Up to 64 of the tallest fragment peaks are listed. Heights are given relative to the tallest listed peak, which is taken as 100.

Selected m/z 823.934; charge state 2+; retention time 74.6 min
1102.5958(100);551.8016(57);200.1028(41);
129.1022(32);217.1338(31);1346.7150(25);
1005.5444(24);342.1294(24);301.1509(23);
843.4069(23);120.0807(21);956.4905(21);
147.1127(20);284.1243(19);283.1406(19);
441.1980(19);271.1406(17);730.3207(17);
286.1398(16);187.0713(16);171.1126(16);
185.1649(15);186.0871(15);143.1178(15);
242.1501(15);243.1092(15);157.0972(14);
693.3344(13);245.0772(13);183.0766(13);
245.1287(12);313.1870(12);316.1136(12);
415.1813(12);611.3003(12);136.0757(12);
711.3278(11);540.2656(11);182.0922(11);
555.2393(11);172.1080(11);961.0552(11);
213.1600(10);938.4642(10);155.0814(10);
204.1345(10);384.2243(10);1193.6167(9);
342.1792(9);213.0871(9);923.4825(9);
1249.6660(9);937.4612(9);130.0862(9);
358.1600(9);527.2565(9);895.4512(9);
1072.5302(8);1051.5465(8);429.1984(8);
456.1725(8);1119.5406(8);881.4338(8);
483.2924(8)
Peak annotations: 147.11 y1; 1005.54 y8; 1102.60 y9; 551.80 y9++; 1249.67 y10; 1346.72 y11; 200.10 b2; 301.15 b3; 129.10 y1-H2O; 130.09 y1-NH3; 182.09 b2-H2O; 183.08 b2-NH3; 283.14 b3-H2O; 284.12 b3-NH3; 527.26 b5-H2O; 172.11 a2; 342.18 PFP internal; 730.32 PPFMQE internal; 120.08 imm. F
Likeliest peptide: QATPFPPFMQELIK
Estimated confidence: good
Close rivals: none
Modifications: none
Calculated mass: 1645.8538 Da
Explained intensity: 45%
Bond coverage: 6 of 13
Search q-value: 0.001
Taxon: Dehalobacter restrictus
Termini: one end was not made by the enzyme

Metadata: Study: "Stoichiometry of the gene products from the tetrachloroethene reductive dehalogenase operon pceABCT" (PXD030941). The analysed material came from Dehalobacter restrictus. The enzyme used for digestion was trypsin. Instrument and fragmentation method: Orbitrap Exploris 480, HCD.